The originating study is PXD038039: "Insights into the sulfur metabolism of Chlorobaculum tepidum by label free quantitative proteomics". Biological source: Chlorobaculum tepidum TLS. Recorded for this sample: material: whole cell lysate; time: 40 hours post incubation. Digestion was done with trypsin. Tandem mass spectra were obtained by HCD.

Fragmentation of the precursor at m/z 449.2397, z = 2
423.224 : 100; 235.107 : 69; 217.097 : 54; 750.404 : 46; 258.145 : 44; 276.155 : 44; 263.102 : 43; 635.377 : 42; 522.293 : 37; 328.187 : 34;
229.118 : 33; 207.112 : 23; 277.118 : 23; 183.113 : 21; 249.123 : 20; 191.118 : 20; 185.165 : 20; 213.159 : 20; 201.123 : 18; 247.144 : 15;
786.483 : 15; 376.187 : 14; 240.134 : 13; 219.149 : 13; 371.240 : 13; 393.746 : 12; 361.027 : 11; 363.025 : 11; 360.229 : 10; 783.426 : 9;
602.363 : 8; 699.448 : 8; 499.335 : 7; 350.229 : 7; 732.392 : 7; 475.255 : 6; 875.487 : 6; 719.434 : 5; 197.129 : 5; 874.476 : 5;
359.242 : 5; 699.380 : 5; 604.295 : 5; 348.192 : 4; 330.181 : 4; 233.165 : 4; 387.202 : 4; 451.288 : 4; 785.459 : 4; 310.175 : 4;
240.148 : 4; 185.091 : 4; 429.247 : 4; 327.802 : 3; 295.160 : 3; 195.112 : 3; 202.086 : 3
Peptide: FDLVFEK - secure
Modified residues: none | Chemical formula: C44H64N8O12 | Calculated monoisotopic mass: 896.4644 Da | Mass error: +0.5 ppm | Share of listed intensity explained: 68% | Bond coverage: 5 of 6 | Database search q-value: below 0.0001 | From protein: Membrane protein (CT0632, Q8KEQ4) | Species: Chlorobaculum tepidum | Residues whose order the peaks leave open: E6-K7
Peak identities:
y2 276.16
y3 423.22
y4 522.29
y5 635.38
y6 750.40
b2 263.10
b3 376.19
b4 475.26
y2-18 258.15
y6-18 732.39
a2 235.11
a3 348.19
LV-28 internal 185.17
DL-28 internal 201.12
LV internal 213.16
VF-28 internal 219.15
DL internal 229.12
VF internal 247.14
FE-28 internal 249.12
FE internal 277.12
DLV internal 328.19
LVF internal 360.23